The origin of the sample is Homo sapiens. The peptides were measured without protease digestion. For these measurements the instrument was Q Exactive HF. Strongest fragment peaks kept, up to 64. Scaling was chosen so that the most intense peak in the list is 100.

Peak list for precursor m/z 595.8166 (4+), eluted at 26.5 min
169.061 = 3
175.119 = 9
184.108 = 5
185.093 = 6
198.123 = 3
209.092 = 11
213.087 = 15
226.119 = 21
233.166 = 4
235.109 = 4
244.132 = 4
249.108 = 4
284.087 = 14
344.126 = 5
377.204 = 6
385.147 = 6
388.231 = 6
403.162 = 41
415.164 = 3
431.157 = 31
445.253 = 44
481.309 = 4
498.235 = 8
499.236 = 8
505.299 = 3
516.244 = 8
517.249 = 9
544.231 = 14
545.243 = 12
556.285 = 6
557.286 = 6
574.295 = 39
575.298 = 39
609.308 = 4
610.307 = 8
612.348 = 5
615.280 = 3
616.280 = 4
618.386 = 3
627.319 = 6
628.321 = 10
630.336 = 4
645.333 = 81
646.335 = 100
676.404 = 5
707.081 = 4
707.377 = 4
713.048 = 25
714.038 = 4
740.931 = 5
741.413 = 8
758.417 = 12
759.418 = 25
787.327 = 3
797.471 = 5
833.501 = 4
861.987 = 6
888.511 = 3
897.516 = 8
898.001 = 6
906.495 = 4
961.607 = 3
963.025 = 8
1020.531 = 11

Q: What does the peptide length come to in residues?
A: A total of 20 residues.

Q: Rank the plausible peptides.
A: DKPDMAEIEKFDKSKLKKTE (0.99)

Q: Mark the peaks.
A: y2 = 249.108 | y3 = 377.204 | y4 = 505.299 | y5 = 618.386 | y7 = 833.501 | y8 = 961.607 | y8++ = 481.309 | y10++ = 612.348 | y11++ = 676.404 | y12++ = 740.931 | y13++ = 797.471 | y14++ = 861.987 | y15++ = 897.516 | y16++ = 963.025 | y17++ = 1020.531 | y18+++ = 713.048 | b2 = 244.132 | b7 = 787.327 | y15-H2O++ = 888.511 | b2-H2O = 226.119

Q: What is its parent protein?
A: Thymosin beta-4 (TMSB4X, P62328), residues 3 to 22.